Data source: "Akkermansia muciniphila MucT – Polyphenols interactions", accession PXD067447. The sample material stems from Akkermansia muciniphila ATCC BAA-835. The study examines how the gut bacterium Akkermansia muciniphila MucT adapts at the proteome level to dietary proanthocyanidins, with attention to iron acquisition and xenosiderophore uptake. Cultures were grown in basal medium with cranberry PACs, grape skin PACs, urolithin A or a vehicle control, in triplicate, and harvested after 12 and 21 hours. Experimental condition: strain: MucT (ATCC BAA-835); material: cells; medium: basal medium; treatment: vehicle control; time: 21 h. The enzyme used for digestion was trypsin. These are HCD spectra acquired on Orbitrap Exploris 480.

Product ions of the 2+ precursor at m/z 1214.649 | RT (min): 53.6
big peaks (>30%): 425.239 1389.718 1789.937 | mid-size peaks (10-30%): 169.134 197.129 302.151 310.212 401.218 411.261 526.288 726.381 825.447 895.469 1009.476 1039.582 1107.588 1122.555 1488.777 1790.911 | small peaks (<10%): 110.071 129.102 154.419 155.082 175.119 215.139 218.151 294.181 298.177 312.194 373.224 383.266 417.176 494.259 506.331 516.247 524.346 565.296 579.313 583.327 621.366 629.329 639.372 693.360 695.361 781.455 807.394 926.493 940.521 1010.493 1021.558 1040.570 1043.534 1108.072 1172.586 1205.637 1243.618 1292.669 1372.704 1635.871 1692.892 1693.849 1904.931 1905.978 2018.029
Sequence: ITPVLDPGFVPAVLW(ox)NQAFEAK 0.90
PTMs: oxidation on W15
Intensity explained: 78%
Bonds covered: 17 of 21
Taxon: Akkermansia muciniphila
Order not shown by the fragments: I1-T2, A12-V13, F19-E20, A21-K22
Fragment assignments:
m/z 129.102: y_1-H2O
m/z 155.082: internal PG
m/z 197.129: b_2-H2O
m/z 215.139: b_2
m/z 218.151: y_2
m/z 294.181: b_3-H2O
m/z 298.177: internal TPV
m/z 302.151: internal PGF
m/z 310.212: internal PVL
m/z 312.194: b_3
m/z 383.266: a_4
m/z 401.218: internal PGFV
m/z 411.261: b_4
m/z 417.176: internal DPGF
m/z 425.239: internal PVLD
m/z 494.259: y_4
m/z 506.331: b_5-H2O
m/z 524.346: b_5
m/z 565.296: y_5
m/z 579.313: internal PVLDPG
m/z 583.327: internal PAVLW(ox)
m/z 621.366: b_6-H2O
m/z 639.372: b_6
m/z 693.360: y_6
m/z 695.361: y_12++
m/z 807.394: y_7
m/z 895.469: y_16++
m/z 940.521: b_9
m/z 1009.476: y_8
m/z 1021.558: b_10-H2O
m/z 1039.582: b_10
m/z 1107.588: y_20++
m/z 1122.555: y_9
m/z 1205.637: precursor-H2O++
m/z 1292.669: y_11
m/z 1372.704: y_12-NH3
m/z 1389.718: y_12
m/z 1488.777: y_13
m/z 1635.871: y_14
m/z 1692.892: y_15
m/z 1789.937: y_16
m/z 1904.931: y_17
m/z 2018.029: y_18